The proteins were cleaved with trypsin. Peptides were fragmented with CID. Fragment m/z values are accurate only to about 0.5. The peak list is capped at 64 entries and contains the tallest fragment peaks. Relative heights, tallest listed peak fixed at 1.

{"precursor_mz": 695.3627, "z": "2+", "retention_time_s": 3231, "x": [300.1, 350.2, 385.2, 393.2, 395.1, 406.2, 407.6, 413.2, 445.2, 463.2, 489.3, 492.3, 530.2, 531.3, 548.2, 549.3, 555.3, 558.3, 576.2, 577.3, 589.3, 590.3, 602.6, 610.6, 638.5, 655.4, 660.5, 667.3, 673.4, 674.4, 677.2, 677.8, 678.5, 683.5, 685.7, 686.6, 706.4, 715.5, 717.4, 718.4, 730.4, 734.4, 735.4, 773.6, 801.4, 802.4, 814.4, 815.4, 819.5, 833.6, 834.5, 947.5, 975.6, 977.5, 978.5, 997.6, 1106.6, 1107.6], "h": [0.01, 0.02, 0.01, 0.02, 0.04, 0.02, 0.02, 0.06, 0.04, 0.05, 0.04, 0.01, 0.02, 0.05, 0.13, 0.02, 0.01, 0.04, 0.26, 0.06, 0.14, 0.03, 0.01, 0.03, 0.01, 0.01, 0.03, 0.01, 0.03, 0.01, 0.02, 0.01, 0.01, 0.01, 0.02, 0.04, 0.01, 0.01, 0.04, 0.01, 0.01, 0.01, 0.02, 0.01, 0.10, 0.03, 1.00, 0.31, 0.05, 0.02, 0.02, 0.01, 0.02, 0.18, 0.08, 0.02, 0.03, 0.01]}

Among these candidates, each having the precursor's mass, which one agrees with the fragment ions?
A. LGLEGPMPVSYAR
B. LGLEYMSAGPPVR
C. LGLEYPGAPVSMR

The peptide is LGLEYPGAPVSMR (C).

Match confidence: confident
Fragment ions:
589.3,y5
660.5,y6
717.4,y7
814.4,y8
407.6,y8++
977.5,y9
489.3,y9++
1106.6,y10
610.6,y11++
413.2,b4
576.2,b5
673.4,b6
801.4,b8
395.1,b4-H2O
558.3,b5-H2O
548.2,a5
686.6,precursor-H2O++
577.3,b5 iso1
590.3,y5 iso1
674.4,b6 iso1
718.4,y7 iso1
802.4,b8 iso1
815.4,y8 iso1
978.5,y9 iso1
1107.6,y10 iso1